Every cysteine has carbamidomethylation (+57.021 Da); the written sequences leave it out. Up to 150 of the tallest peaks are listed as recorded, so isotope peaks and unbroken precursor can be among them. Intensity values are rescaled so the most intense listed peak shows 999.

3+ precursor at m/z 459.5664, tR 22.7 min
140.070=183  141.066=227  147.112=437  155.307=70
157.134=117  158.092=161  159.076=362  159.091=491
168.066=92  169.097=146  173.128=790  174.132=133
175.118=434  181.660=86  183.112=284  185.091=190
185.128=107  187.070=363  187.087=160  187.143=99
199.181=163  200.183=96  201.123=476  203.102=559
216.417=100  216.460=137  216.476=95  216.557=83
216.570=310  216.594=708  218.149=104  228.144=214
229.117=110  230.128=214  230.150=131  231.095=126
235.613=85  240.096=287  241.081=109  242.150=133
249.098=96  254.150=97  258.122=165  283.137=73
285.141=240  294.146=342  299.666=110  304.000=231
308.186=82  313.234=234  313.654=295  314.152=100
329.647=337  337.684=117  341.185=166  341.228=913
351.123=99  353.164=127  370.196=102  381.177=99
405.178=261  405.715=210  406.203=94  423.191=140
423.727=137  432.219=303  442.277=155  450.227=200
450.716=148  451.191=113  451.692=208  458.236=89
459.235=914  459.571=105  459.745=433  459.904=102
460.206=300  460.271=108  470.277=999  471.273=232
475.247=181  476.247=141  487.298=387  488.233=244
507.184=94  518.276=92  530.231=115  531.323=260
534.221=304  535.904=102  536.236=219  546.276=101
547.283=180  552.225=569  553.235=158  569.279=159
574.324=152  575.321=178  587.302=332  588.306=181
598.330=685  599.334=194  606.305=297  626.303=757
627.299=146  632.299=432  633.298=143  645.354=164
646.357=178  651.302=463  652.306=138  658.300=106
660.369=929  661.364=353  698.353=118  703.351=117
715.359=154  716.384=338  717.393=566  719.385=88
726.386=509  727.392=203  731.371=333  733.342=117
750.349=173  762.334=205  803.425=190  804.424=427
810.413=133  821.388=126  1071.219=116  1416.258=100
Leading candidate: RALEQQVEEM[+15.9949]K (very strong, 99%)
Modifications: oxidation on M10; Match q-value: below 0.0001; Neutral mass: 1375.677 Da; Order not shown by the fragments: R1-A2
Peaks accounted for: 147.11 y1; 228.14 b2; 230.15 y2-CH4SO; 294.15 y2; 299.67 b5 2+; 313.23 a3; 341.23 b3; 381.18 y6-H2O 2+; 405.18 y3-H2O; 423.19 y3; 442.28 a4; 470.28 b4; 488.23 y4-CH4SO; 534.22 y4-H2O; 552.23 y4; 587.30 y5-CH4SO; 588.31 y5-CH4SO 13C; 598.33 b5; 599.33 b5 13C; 651.30 y5; 652.31 y5 13C; 715.36 y6-CH4SO; 726.39 b6; 727.39 b6 13C; 762.33 y6-NH3

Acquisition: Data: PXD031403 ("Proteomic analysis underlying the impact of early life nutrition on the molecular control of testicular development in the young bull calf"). This one is from Bos taurus. Recorded for this sample: material: testes parenchyma. The protease used was trypsin. Acquired on Q Exactive with HCD.